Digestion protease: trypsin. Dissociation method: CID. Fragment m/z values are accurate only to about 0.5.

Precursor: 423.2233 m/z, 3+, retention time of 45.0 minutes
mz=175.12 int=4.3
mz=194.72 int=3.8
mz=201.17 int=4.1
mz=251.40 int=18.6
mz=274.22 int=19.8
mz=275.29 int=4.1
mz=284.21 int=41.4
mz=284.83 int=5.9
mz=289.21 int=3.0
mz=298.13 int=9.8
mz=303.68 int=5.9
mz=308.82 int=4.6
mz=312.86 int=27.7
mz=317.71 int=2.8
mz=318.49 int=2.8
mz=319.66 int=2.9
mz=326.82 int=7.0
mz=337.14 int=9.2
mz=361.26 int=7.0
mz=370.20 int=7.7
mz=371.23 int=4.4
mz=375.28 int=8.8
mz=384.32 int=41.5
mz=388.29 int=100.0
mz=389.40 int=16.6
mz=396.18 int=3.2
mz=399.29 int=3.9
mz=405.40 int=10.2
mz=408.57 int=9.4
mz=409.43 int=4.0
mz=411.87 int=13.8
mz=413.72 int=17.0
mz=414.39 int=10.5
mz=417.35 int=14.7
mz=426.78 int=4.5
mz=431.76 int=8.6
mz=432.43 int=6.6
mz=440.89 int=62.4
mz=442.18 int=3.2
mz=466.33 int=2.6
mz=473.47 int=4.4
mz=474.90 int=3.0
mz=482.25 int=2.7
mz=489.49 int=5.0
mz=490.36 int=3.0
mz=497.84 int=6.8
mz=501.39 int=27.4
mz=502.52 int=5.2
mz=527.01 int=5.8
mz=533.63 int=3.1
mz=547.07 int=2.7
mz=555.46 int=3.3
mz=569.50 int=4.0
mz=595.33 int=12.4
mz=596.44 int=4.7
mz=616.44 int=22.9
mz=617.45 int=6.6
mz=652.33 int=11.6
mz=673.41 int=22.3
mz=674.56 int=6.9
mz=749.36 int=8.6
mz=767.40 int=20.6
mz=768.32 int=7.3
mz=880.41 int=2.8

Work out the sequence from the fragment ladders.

The precursor at m/z 423.2233, charge 3+, has a neutral mass of 1266.648 Da.

y ladder as read from the C-terminus, with water plus a proton (19.018) as the base:
y1 175.12: +156.10 = R
y2 274.22: +99.10 = V
y3 388.29: +114.07 = N
y4 501.39: +113.10 = L/I
y5 616.44: +115.05 = D
y6 673.41: +56.97 = G
End of the y ladder to MH+: 594.25 = a stretch that the mass alone does not identify

In the b series, reading runs from the N-terminus and begins at a proton (1.007):
b? 482.25: +481.24 = a stretch that the mass alone does not identify
b? 595.33: +113.08 = L/I
b? 652.33: +57.00 = G
b? 767.40: +115.07 = D
b? 880.41: +113.01 = L/I
What is left from the last b ion to MH+ less water: 369.23 = a stretch that the mass alone does not identify

Putting the steps together: <481.24>LGDLNVR. This is not a full sequence. L stands for leucine or isoleucine, which have the same mass.

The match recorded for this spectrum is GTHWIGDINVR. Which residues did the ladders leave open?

481.24 = GTHW (calculated 481.207)
Whole peptide: calculated 1266.647 Da, measured 1266.648.

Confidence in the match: 0.99
Marked peaks: 175.12 [y1 +R], 274.22 [y2 +V], 388.29 [y3 +N], 501.39 [y4 +I], 251.40 [y4++], 616.44 [y5 +D], 308.82 [y5++], 673.41 [y6 +G], 337.14 [y6++], 555.46 [y9++ +HWI], 482.25 [b4], 595.33 [b5 +I], 298.13 [b5++], 652.33 [b6 +G], 326.82 [b6++], 767.40 [b7 +D], 384.32 [b7++], 880.41 [b8 +I], 440.89 [b8++], 497.84 [b9++ +N], 749.36 [b7-H2O], 375.28 [b7-H2O++], 431.76 [b8-H2O++], 417.35 [precursor-H2O+++], 389.40 [y3 13C], 502.52 [y4 13C], 596.44 [b5 13C], 617.45 [y5 13C], 674.56 [y6 13C], 768.32 [b7 13C]